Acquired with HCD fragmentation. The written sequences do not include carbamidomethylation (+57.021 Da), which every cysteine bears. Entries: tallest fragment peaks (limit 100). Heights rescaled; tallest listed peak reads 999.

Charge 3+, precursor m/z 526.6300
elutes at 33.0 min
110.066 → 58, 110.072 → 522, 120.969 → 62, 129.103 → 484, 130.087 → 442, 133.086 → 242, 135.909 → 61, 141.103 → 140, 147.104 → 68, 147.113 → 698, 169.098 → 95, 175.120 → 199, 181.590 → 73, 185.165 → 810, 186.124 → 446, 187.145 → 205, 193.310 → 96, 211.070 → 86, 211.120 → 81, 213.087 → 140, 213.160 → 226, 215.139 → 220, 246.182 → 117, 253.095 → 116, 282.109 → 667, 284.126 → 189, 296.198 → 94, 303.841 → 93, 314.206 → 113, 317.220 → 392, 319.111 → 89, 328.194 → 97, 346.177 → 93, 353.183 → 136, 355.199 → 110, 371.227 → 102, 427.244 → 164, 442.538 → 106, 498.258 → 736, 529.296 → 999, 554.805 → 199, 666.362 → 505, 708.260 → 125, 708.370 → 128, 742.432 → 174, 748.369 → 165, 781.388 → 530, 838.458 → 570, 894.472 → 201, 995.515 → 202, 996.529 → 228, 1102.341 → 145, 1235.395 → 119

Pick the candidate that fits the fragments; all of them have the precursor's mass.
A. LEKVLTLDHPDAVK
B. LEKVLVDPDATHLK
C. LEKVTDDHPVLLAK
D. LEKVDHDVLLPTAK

A - LEKVLTLDHPDAVK. b and y ion matches: 11 for A, 5 for B, 3 for C and 3 for D.

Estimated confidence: 90%
Interpreted peaks:
- y5, 529.296
- VL-28 internal, 185.165
- y9^2+, 498.258
- y1, 147.113
- y7, 781.388
- imm H, 110.072
- y6, 666.362
- y1-18, 129.103
- y1-17, 130.087
- y3, 317.220
- VL internal, 213.160
- a2, 215.139
- y9, 995.515
- y8, 894.472
- y10^2+, 554.805
- PDA internal, 284.126
- PD internal, 213.087
- y2, 246.182
- DH internal, 253.095
- VLT internal, 314.206
- b3, 371.227
- VLT-18 internal, 296.198